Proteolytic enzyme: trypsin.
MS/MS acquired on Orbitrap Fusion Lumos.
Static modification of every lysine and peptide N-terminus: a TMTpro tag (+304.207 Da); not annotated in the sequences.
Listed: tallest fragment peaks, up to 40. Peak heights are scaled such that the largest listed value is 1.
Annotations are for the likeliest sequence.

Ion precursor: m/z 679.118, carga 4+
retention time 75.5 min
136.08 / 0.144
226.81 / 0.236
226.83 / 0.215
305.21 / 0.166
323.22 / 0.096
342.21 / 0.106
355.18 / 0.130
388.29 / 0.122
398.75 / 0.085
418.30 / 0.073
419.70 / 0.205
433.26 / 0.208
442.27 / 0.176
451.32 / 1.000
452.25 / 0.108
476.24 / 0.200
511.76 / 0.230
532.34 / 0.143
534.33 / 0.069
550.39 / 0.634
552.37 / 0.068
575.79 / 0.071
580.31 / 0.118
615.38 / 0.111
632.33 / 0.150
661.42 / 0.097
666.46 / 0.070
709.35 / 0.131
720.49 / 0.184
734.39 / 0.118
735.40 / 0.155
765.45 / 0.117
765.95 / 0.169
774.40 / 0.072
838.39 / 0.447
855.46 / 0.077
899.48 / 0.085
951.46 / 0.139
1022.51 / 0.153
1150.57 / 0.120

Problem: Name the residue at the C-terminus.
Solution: It is lysine (K).

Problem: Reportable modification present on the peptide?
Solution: Yes, this peptide carries oxidation on M1.

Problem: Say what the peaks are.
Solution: 451.32 y1, 550.39 y2, 838.39 b4, 720.49 y4, 305.21 whole tag, 1022.51 b6, 951.46 b5, 709.35 b3, 1150.57 b7, 580.31 b2, 452.25 b1, 774.40 b4-CH4SO

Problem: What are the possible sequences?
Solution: M(ox)QEEIAQLEVTGESGAGLVK - 99%

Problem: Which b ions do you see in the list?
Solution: b1, b2, b3, b4, b5, b6 and b7.